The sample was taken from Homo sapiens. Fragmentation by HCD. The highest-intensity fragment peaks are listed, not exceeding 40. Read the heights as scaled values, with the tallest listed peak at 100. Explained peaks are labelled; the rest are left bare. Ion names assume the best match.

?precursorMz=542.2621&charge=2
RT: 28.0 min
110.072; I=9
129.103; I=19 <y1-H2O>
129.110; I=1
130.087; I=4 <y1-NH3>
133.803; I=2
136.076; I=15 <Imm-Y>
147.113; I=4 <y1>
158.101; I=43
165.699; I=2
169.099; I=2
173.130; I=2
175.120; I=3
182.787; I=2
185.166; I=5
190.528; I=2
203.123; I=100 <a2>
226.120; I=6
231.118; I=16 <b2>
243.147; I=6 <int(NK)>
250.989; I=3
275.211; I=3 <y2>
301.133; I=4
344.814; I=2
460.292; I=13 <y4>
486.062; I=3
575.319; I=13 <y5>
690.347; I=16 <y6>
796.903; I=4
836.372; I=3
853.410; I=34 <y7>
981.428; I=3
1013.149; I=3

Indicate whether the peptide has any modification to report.
No, nothing to report.

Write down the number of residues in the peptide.
Peptide length = 9 residues.

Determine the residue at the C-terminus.
Lysine, K.

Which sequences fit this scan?
MVYDDANKK, firm, 99%